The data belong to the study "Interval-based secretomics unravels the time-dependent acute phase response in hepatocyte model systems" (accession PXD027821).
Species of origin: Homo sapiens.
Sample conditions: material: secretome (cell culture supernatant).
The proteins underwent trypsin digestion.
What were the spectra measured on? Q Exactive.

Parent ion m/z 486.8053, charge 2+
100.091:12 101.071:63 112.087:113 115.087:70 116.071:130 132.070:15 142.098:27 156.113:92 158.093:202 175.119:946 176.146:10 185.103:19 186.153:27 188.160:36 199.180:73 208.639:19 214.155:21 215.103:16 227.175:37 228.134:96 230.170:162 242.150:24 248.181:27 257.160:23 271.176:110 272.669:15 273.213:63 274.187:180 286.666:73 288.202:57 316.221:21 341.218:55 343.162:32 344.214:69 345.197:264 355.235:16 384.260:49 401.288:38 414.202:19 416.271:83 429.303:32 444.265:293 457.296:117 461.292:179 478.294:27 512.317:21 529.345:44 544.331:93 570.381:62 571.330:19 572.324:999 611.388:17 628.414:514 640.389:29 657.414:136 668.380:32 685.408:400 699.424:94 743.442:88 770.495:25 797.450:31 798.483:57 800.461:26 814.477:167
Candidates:
#1 (tmt)-LGGDLLR | 0.75
Assigned peaks: 175.119 y1, 288.202 y2, 401.288 y3, 457.296 b3, 572.324 b4, 685.408 b5, 158.093 y1-NH3, 271.176 y2-NH3, 384.260 y3-NH3, 429.303 a3, 544.331 a4, 657.414 a5, 478.294 p-NH3²⁺, 199.180 int LL-CO, 227.175 int LL, 343.162 int GGDL, 112.087 imm(R-NH3), 230.170 intact tag